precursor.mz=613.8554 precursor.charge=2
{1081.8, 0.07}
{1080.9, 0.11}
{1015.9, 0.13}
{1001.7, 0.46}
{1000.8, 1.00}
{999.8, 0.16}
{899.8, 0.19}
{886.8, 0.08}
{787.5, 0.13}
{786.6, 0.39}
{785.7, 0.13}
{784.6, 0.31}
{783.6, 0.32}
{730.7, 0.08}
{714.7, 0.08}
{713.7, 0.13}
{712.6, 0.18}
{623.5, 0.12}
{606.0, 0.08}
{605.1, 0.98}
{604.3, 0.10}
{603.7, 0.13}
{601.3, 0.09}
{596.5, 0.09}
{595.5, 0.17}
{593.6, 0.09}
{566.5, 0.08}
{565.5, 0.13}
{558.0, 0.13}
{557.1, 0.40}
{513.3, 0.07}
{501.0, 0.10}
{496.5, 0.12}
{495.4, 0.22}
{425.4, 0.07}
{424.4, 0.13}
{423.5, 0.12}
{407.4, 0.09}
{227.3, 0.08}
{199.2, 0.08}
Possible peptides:
  LITLYESFIK [99%]
Mods: none | Chemical formula: C60H95N11O16 | Share of listed intensity explained: 50% | Cleavages seen: 6 of 9 | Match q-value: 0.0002 | Neutral mass: 1225.696 Da | Order taken from the database: E6-S7, F8-I9
Assignments:
m/z 1000.8: y8+
m/z 605.1: prec-H2O++
m/z 1001.7: y8+ isotope
m/z 786.6: y6+
m/z 899.8: y7+
m/z 787.5: y6+ isotope
m/z 623.5: y5+
m/z 423.5: b4-H2O+
m/z 1080.9: b9+
m/z 501.0: y8++
m/z 407.4: y3+
m/z 227.3: b2+
m/z 1081.8: b9+ isotope

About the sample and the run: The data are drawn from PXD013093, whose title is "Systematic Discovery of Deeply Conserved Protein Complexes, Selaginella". The sample comes from Selaginella moellendorffii. The protease here was trypsin. MS used: Orbitrap Fusion Lumos. Fragments were measured at unit resolution, so match them within 0.5 m/z.